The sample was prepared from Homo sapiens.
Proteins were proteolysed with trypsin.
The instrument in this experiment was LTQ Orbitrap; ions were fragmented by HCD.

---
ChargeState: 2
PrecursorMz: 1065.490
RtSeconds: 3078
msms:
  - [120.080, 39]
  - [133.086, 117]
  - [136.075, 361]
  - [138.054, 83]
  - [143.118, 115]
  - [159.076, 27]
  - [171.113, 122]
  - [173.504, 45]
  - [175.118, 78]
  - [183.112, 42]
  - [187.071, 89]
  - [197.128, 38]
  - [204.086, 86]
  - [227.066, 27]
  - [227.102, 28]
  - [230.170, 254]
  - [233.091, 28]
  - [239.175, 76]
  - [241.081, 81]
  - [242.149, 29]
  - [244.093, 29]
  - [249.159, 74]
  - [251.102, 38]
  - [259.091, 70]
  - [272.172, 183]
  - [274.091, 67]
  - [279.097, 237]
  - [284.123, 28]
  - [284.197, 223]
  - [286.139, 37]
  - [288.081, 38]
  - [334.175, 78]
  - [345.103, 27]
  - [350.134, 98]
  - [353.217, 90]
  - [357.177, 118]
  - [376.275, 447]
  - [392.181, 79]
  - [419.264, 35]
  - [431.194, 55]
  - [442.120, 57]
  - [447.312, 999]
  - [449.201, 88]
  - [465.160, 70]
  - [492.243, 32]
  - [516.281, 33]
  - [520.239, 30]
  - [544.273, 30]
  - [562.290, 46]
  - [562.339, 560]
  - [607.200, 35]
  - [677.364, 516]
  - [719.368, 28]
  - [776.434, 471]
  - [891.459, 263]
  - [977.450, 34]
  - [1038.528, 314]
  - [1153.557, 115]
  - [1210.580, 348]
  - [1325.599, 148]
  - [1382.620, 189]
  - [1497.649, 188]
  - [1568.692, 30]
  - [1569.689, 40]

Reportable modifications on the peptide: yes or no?
Yes, specifically a TMT 6/10/11-plex tag on K18.

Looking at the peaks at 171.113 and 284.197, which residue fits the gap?
With a residue mass of 113.084, leucine or isoleucine (L/I) matches the gap of 113.084.

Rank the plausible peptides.
LGIYDADGDGDFDVDDAK[TMT6plex], very strong

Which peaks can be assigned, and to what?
[(447.312, "y2"), (562.339, "y3"), (677.364, "y4"), (776.434, "y5"), (376.275, "y1"), (136.075, "Imm-Y"), (1210.580, "y9"), (1038.528, "y7"), (891.459, "y6"), (230.170, "tag ion"), (279.097, "int. YD"), (284.197, "b3"), (1382.620, "y11"), (1497.649, "y12"), (1325.599, "y10"), (171.113, "b2"), (143.118, "a2"), (1153.557, "y8"), (350.134, "int. YDA"), (187.071, "int. DA"), (449.201, "int. GIYD"), (392.181, "int. IYD"), (334.175, "int. GIY"), (465.160, "int. YDAD"), (562.290, "b5"), (1569.689, "y13 iso1"), (120.080, "Imm-F"), (288.081, "int. DGD"), (251.102, "int. YD-CO"), (1568.692, "y13"), (544.273, "b5-H2O"), (244.093, "int. ADG"), (159.076, "int. DA-CO"), (345.103, "int. DGDG")]

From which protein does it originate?
Aspartyl/asparaginyl beta-hydroxylase (ASPH, Q12797), residues 87 to 104.

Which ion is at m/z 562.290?
The signal at m/z 562.290 corresponds to b5, namely the first 5 residues (LGIYD), charge 1+.

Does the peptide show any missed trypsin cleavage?
Zero.

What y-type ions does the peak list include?
y1, y2, y3, y4, y5, y6, y7, y8, y9, y10, y11, y12 and y13.